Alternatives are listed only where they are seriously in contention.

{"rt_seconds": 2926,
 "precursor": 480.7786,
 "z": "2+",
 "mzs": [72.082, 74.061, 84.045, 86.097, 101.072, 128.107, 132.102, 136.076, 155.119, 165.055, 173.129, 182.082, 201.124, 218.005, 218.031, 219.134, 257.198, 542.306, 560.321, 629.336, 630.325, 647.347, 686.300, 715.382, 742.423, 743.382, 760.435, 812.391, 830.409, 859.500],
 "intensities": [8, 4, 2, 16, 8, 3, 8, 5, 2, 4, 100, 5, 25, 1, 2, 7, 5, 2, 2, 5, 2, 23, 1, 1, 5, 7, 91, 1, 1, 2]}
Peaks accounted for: y(1) at 132.10, y(2) at 219.13, y(5) at 560.32, y(6) at 647.35, y(7) at 760.44, y(8) at 859.50, b(2) at 201.12, b(7) at 742.42, y(5)-H2O at 542.31, y(6)-H2O at 629.34, y(6)-NH3 at 630.33, a(1) at 74.06, a(2) at 173.13, V immonium at 72.08, L/I immonium at 86.10
Candidate peptides:
1. TVLSRANSL, near certain
Calculated mass: 959.5400 Da
Share of listed intensity explained: 86%
Bond coverage: 6 of 8
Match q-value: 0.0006
Neutral mass: 959.543 Da

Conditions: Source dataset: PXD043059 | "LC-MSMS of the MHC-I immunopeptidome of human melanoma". The material is from Homo sapiens. The sample: extract: MHC class I immunoprecipitated peptides. The workflow contained no protease digestion step. Measured on orbitrap.